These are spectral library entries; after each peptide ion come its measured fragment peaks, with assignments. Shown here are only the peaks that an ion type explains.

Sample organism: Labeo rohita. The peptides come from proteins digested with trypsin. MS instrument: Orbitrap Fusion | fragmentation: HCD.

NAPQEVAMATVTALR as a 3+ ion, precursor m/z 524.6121
104.052  20% [imm(M)]
158.091  47% [a2]
173.126  16% [internal TV-CO]
175.117  19% [y1]
186.086  21% [b2]
201.122  14% [internal TV]
226.116  27% [internal PQ]
355.158  41% [internal PQE]
357.216  8% [y7-H2O(2+)]
359.237  21% [y3]
454.226  25% [internal PQEV]
460.284  100% [y4]
540.236  10% [b5]
559.350  52% [y5]
639.301  19% [b6]
660.396  71% [y6]
693.315  14% [b7-NH3]
710.340  27% [b7]
713.427  12% [y7-H2O]
731.434  45% [y7]
841.380  8% [b8]
862.476  19% [y8]
915.503  10% [y9-H2O]
933.507  16% [y9]
1161.629  8% [y11]
Est. probability: 0.99